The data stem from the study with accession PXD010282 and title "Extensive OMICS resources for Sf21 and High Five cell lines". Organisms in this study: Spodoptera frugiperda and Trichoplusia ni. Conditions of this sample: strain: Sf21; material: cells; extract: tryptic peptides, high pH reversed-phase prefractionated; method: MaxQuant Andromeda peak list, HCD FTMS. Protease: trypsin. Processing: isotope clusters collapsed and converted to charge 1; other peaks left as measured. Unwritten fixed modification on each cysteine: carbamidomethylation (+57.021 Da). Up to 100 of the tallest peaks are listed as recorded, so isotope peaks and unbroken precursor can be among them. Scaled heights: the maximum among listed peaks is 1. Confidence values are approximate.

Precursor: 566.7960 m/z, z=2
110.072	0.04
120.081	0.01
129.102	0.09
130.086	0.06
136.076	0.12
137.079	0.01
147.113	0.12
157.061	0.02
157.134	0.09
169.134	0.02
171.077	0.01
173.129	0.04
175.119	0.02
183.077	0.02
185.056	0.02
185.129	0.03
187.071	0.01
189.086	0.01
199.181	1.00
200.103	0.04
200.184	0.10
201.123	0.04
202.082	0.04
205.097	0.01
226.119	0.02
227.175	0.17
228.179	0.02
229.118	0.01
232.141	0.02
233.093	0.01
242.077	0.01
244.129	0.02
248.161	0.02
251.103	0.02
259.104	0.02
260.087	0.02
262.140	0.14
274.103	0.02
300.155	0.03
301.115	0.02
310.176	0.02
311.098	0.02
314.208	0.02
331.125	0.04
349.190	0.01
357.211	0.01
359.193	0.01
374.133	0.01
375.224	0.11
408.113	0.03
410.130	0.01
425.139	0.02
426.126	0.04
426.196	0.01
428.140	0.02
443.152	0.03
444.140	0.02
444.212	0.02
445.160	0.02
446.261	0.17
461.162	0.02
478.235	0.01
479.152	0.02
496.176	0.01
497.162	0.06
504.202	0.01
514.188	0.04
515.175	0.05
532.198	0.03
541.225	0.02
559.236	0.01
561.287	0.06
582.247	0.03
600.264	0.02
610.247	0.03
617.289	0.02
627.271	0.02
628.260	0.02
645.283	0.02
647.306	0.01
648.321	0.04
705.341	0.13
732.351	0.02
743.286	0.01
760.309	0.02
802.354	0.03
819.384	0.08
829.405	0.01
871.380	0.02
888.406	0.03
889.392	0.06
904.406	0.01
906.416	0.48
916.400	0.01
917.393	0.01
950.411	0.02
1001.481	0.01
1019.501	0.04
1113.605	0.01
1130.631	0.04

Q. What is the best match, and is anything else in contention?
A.
1. LISNGSDALDK (99%)

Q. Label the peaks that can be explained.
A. 199.181 [a2], 906.416 [y9], 227.175 [b2], 446.261 [y4], 262.140 [y2], 705.341 [y7], 147.113 [y1], 375.224 [y3], 200.184 [a2 isotope], 129.102 [y1-H2O], 157.134 [internal AL-CO], 819.384 [y8], 889.392 [y9-NH3], 561.287 [y5], 130.086 [y1-NH3], 202.082 [internal SN], 648.321 [y6], 201.123 [internal IS], 173.129 [internal IS-CO], 331.125 [internal GSDA], 1019.501 [y10], 185.129 [internal AL], 802.354 [y8-NH3], 888.406 [y9-H2O], 300.155 [internal DAL], 259.104 [internal SNG], 244.129 [y2-H2O], 274.103 [internal SDA], 228.179 [b2 isotope], 260.087 [internal GSD], 314.208 [b3], 229.118 [internal LD], 242.077 [internal GSD-H2O], 374.133 [internal NGSD], 187.071 [internal DA], 1001.481 [y10-H2O], 357.211 [y3-H2O]